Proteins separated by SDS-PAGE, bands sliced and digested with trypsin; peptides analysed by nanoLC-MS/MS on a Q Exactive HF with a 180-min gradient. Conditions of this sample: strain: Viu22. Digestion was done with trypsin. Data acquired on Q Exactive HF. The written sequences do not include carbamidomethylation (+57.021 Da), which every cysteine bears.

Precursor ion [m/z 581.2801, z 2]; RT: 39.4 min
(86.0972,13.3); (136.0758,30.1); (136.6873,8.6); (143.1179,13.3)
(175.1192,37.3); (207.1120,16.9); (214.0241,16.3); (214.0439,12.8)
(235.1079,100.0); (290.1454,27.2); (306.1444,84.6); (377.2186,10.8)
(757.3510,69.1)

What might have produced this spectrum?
{"YAAVPGTPDDR": "99%"}

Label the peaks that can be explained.
* 136.0758 = Y immonium
* 175.1192 = y1
* 207.1120 = a2
* 235.1079 = b2
* 290.1454 = y2
* 306.1444 = b3
* 757.3510 = y7